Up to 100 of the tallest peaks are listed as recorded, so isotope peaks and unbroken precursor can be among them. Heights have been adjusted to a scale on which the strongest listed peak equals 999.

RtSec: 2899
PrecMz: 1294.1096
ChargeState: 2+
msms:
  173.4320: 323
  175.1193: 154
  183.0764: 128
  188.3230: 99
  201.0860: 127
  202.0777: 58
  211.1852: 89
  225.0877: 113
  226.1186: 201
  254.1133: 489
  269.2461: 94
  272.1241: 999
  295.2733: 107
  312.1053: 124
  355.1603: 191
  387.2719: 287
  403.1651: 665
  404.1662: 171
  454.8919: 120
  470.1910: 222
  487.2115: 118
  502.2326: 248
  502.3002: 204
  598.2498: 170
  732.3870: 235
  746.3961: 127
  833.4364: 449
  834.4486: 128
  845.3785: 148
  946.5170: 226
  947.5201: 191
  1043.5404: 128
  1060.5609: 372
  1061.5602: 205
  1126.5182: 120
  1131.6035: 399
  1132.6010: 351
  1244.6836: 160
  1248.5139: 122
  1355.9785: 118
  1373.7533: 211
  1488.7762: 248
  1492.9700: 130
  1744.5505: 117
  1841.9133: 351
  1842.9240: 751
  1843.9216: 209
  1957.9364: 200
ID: (ac)-ASAMVEDPQEDQLANLTTEDIVR [99%]
Modifications: acetylation on the N-terminus | Molecular formula: C107H175N29O43S | Matched intensity: 74% | Bond coverage: 14 of 22 | Source protein: AAA+ ATPase domain-containing protein (BVRB_4g075850, A0A0J8FEH2) | Location: 2-24 | Species: Beta vulgaris | Measured neutral mass: 2586.205 Da
What each peak is:
m/z 272.1241: b3
m/z 1842.9240: y16 iso1
m/z 403.1651: b4
m/z 254.1133: b3-H2O
m/z 833.4364: y7
m/z 1131.6035: y10
m/z 1060.5609: y9
m/z 1132.6010: y10 iso1
m/z 1841.9133: y16
m/z 387.2719: y3
m/z 502.2326: b5
m/z 732.3870: y6
m/z 946.5170: y8
m/z 470.1910: int(EDPQ)
m/z 1843.9216: y16 iso2
m/z 1061.5602: y9 iso1
m/z 502.3002: y4
m/z 226.1186: int(PQ)
m/z 947.5201: y8 iso1
m/z 355.1603: int(PQE)
m/z 404.1662: b4 iso1
m/z 598.2498: int(PQEDQ)
m/z 1244.6836: y11
m/z 175.1193: y1
m/z 1043.5404: y9-NH3
m/z 183.0764: b2-H2O
m/z 201.0860: b2

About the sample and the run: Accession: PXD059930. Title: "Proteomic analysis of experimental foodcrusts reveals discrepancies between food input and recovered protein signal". The peptides result from digestion with trypsin. Recorded with HCD fragmentation (instrument: Orbitrap Fusion).